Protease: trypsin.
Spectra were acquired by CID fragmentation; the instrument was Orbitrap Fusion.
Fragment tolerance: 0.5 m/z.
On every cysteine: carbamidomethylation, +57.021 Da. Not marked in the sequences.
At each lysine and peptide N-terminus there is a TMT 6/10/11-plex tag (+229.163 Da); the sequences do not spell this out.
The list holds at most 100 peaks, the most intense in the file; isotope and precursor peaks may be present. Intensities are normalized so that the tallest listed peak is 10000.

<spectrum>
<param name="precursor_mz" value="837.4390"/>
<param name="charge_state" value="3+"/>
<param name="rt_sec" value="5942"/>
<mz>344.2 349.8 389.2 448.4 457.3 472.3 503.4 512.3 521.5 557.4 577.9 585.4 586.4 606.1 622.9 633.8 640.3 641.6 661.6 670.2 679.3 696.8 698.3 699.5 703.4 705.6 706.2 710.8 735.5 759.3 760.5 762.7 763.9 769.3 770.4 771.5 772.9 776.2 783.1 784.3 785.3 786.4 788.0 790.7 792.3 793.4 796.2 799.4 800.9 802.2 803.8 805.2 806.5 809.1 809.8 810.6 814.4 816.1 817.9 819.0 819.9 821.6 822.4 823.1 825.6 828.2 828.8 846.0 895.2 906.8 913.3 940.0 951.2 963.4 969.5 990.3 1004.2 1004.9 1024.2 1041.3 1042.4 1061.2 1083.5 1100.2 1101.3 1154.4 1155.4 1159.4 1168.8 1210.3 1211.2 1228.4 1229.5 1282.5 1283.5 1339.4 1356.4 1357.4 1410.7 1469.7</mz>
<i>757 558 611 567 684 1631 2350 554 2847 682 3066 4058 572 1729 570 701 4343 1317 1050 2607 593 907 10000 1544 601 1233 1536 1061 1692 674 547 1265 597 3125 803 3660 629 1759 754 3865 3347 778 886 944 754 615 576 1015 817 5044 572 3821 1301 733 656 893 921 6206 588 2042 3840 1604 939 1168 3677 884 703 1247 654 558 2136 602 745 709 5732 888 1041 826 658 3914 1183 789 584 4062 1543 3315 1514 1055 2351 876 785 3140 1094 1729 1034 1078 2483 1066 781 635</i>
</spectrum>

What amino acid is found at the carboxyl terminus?
R (arginine).

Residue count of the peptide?
A total of 19 residues.

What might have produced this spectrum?
NQILSQQLQQMEAEHNTLR
ID confidence: 0.99

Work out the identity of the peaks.
389.2 y3, 503.4 y4, 640.3 y5, 769.3 y6, 969.5 y8, 1100.2 y9, 1228.4 y10, 1356.4 y11, 1469.7 y12, 735.5 y12^2, 799.4 y13^2, 906.8 y15^2, 963.4 y16^2, 344.2 b1, 472.3 b2, 585.4 b3, 698.3 b4, 913.3 b6, 1041.3 b7, 1154.4 b8, 577.9 b8^2, 1282.5 b9, 1410.7 b10, 706.2 b10^2, 771.5 b11^2, 1004.9 b15^2, 1168.8 b18^2, 696.8 b10-18^2, 1159.4 b18-18^2, 557.4 a3, 586.4 b3 13C, 699.5 b4 13C, 770.4 y6 13C, 1042.4 b7 13C, 1101.3 y9 13C, 1155.4 b8 13C, 1229.5 y10 13C, 1283.5 b9 13C, 1357.4 y11 13C

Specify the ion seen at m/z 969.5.
That peak, m/z 969.5, is y8: the last 8 residues (EAEHNTLR), charge 1+.

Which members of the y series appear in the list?
y3, y4, y5, y6, y8, y9, y10, y11, y12, y13, y15 and y16.